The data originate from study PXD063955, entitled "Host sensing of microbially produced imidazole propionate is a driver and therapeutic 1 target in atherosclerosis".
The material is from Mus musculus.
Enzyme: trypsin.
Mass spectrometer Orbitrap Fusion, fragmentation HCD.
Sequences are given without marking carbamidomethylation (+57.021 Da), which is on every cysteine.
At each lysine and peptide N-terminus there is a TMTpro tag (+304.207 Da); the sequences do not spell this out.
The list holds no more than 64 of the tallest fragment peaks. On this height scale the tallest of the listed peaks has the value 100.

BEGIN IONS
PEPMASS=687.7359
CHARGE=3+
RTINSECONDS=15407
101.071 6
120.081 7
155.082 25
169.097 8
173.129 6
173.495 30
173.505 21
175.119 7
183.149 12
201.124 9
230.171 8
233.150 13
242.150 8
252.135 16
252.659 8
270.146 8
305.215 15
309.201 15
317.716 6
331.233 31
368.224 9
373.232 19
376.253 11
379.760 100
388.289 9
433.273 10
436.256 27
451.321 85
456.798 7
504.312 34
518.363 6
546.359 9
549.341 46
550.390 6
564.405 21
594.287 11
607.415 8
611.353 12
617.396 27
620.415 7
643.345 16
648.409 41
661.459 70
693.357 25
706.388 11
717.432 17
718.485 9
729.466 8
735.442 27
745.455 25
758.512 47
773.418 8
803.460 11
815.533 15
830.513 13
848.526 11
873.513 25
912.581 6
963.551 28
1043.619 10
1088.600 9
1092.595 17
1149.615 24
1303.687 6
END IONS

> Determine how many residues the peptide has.
Residue count: 14.

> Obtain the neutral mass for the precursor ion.
2060.186 Da. Working: subtract the proton mass 1.00728 from the m/z, then multiply by 3.

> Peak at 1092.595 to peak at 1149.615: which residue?
That is a gap of 57.020, so it matches glycine (G) (residue mass 57.021).

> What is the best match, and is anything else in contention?
MLVSLDEGPGPPIK - almost certain

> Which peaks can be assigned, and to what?
451.321 = y1 +K, 564.405 = y2 +I, 661.459 = y3 +P, 331.233 = y3++, 758.512 = y4 +P, 379.760 = y4++, 815.533 = y5 +G, 912.581 = y6 +P, 456.798 = y6++, 436.256 = b1 +M, 549.341 = b2 +L, 648.409 = b3 +V, 735.442 = b4 +S, 848.526 = b5 +L, 963.551 = b6 +D, 1092.595 = b7 +E, 1149.615 = b8 +G, 1303.687 = b10 +PG, 717.432 = b4-H2O, 830.513 = b5-H2O, 620.415 = a3, 155.082 = internal GP, 173.129 = internal SL-CO, 201.124 = internal SL, 252.135 = internal PGP, 305.215 = whole tag

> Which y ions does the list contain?
y1, y2, y3, y4, y5 and y6.

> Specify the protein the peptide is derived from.
Ubiquitin carboxyl-terminal hydrolase 9X (Usp9x, P70398), residues 2206 to 2219.

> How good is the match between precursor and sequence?
The calculated m/z comes out at 687.7352, for an error of +1.1 ppm.

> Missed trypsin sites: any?
No missed sites.